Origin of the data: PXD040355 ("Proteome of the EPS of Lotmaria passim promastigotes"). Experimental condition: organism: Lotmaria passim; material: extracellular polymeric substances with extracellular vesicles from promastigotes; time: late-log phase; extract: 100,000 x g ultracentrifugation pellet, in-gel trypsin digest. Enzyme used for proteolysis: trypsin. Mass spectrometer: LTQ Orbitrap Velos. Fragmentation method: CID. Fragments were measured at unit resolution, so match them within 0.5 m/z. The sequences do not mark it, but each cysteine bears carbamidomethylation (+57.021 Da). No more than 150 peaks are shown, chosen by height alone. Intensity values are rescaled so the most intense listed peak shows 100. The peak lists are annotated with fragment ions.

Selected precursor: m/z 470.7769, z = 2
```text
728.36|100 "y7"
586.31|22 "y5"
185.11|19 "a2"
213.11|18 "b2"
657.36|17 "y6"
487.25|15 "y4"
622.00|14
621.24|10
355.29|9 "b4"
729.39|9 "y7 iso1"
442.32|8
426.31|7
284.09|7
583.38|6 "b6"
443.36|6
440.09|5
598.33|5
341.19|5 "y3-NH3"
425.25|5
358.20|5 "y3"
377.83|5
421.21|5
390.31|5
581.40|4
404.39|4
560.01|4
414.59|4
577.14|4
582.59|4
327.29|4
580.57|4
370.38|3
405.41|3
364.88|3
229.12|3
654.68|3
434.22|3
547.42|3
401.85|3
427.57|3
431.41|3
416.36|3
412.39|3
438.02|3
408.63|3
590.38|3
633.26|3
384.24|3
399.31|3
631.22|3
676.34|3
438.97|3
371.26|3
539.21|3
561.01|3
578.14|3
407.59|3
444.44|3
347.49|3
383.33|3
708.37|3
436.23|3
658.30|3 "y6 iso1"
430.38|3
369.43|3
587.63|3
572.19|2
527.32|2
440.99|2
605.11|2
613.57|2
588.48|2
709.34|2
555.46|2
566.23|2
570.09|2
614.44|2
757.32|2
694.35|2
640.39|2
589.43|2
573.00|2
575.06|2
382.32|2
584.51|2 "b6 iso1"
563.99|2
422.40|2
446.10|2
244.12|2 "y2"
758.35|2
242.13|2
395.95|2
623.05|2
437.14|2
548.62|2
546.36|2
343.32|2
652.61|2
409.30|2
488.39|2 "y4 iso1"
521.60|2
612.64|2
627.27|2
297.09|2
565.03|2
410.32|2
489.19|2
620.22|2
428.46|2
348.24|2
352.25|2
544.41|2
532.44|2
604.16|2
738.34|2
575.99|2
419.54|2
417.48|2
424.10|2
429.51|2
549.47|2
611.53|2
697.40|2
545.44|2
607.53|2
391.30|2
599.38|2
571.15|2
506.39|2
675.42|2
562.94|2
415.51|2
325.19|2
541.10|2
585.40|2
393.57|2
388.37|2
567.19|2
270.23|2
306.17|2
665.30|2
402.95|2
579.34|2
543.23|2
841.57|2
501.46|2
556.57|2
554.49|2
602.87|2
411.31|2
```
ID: VIAAVENPK
ID confidence: secure
Close rivals: -
Mods: none
Molecular formula: C42H73N11O13
Theoretical neutral mass: 939.5389 Da
Precursor error: +0.3 ppm
Explained intensity: 39%
Precursor neutral mass: 939.539 Da